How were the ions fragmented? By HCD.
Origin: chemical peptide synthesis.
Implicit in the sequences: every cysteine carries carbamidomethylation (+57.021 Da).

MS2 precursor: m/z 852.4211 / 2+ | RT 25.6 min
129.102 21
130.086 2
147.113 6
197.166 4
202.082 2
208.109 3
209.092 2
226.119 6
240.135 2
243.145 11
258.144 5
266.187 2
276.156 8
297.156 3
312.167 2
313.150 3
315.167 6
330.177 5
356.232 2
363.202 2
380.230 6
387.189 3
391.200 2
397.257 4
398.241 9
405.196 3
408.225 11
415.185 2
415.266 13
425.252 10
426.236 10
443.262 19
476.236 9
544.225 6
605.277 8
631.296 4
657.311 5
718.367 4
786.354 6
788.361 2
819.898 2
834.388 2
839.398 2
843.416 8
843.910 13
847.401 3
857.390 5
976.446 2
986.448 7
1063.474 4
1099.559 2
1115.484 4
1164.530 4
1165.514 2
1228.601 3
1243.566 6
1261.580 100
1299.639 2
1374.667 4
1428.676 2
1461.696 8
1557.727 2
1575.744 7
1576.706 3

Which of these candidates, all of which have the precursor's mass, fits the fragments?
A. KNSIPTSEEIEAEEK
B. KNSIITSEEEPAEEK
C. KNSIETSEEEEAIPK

Candidate A, KNSIPTSEEIEAEEK. Per candidate, the matched b and y ions number 24 for A, 17 for B and 11 for C.

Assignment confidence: 99%
Fragment annotation: 129.102 -> y(1)-H2O; 130.086 -> y(1)-NH3; 147.113 -> y(1); 202.082 -> internal NS; 226.119 -> b(2)-NH3; 243.145 -> b(2); 258.144 -> y(2)-H2O; 276.156 -> y(2); 297.156 -> internal NSI-H2O; 312.167 -> b(3)-H2O; 313.150 -> b(3)-NH3; 315.167 -> internal NSI; 330.177 -> b(3); 387.189 -> y(3)-H2O; 405.196 -> y(3); 415.185 -> internal PTSE; 415.266 -> a(4); 425.252 -> b(4)-H2O; 426.236 -> b(4)-NH3; 443.262 -> b(4); 476.236 -> y(4); 544.225 -> internal PTSEE; 605.277 -> y(5); 631.296 -> y(11)++; 657.311 -> internal PTSEEI; 718.367 -> y(6); 788.361 -> y(14)++; 843.416 -> p-H2O++; 843.910 -> p-NH3++; 847.401 -> y(7); 976.446 -> y(8); 1063.474 -> y(9); 1099.559 -> b(10); 1164.530 -> y(10); 1228.601 -> b(11); 1243.566 -> y(11)-H2O; 1261.580 -> y(11); 1299.639 -> b(12); 1374.667 -> y(12); 1428.676 -> b(13); 1461.696 -> y(13); 1557.727 -> b(14); 1575.744 -> y(14)